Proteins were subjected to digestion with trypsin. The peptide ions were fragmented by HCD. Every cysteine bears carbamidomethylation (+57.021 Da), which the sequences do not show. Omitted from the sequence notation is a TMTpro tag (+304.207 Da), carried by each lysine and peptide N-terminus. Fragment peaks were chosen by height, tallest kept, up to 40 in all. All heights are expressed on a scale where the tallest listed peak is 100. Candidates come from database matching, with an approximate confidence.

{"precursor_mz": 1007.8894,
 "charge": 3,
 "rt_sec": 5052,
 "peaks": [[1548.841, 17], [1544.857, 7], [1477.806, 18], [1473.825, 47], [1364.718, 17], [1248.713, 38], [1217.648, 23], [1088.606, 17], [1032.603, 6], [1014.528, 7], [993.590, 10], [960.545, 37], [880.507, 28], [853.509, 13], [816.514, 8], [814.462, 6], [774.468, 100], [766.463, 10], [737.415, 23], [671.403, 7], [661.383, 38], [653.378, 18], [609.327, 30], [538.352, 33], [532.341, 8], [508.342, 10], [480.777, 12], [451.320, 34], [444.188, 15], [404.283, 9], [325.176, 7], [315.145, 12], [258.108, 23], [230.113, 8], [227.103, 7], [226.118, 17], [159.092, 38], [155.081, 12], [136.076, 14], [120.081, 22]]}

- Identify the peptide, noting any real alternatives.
  1. VQEIWQEFLAPGAPSAINLDSK 99%

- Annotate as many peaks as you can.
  {"120.08": "immonium F", "155.08": "internal-PG", "159.09": "immonium W", "226.12": "internal-APG", "230.11": "internal-QE-CO", "258.11": "internal-QE", "315.15": "internal-WQ", "404.28": "b1", "444.19": "internal-WQE", "451.32": "y1", "532.34": "b2", "538.35": "y2", "653.38": "y3", "661.38": "b3", "737.42": "y12^2", "766.46": "y4", "774.47": "b4", "880.51": "y5", "960.55": "b5", "993.59": "y6", "1088.61": "b6", "1217.65": "b7", "1248.71": "y9", "1364.72": "b8", "1473.83": "y12", "1477.81": "b9", "1544.86": "y13", "1548.84": "b10"}

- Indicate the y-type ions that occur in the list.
  y1, y2, y3, y4, y5, y6, y9, y12 and y13.